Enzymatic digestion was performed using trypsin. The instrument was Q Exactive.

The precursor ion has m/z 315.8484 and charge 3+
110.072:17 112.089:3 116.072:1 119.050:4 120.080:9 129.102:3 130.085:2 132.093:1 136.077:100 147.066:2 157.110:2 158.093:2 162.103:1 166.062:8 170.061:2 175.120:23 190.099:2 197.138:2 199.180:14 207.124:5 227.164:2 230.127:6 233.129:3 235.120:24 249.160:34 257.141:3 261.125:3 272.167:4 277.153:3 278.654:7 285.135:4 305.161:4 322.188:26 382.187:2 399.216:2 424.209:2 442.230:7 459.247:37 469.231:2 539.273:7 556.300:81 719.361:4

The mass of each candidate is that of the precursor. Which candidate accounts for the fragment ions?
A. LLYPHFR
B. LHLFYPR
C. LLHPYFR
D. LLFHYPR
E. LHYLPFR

A; LLYPHFR.

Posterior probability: 99%
Assignments: 110.072: Imm-H, 120.080: Imm-F, 136.077: Imm-Y, 157.110: y1-H2O, 158.093: y1-NH3, 175.120: y1, 199.180: a2, 207.124: internal PH-CO, 230.127: y3^2+, 233.129: internal YP-CO, 235.120: internal PH, 249.160: internal LY-CO, 257.141: internal HF-CO, 261.125: internal YP, 277.153: internal LY, 278.654: y4^2+, 285.135: internal HF, 305.161: y2-NH3, 322.188: y2, 382.187: internal PHF, 459.247: y3, 539.273: y4-NH3, 556.300: y4, 719.361: y5